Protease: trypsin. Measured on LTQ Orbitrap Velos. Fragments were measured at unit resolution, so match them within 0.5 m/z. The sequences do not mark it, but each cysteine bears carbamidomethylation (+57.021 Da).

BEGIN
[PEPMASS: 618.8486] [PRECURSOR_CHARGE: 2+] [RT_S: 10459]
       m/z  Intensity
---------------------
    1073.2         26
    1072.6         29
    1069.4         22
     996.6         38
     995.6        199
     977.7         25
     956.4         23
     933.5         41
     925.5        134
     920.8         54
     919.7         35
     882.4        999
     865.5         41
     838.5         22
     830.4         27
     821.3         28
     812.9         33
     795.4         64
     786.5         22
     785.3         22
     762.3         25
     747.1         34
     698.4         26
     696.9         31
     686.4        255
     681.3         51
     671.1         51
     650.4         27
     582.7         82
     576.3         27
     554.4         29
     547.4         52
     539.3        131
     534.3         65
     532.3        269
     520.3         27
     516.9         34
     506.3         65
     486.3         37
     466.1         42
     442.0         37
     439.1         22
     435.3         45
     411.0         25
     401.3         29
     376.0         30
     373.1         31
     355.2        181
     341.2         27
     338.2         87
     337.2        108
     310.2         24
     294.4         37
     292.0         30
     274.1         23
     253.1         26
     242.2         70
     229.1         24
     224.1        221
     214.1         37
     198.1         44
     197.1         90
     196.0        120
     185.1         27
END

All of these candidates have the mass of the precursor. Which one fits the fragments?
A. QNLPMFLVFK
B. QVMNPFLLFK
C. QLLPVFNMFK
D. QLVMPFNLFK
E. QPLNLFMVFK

QLLPVFNMFK, choice C. Counting the matched b and y ions gives 3 for A, 4 for B, 12 for C, 6 for D and 4 for E.

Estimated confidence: confident, 99%
Ion assignments:
y7: 882.4
y5: 686.4
b2-H2O: 224.1
y8: 995.6
b3: 355.2
b8-H2O: 925.5
y4: 539.3
b3-H2O: 337.2
b2: 242.2
b5-NH3: 534.3
b7-NH3: 795.4
b6-NH3: 681.3
b4-NH3: 435.3
y7-NH3: 865.5
y8 13C: 996.6
a2: 214.1
b9-H2O: 1072.6
b6: 698.4
y6: 785.3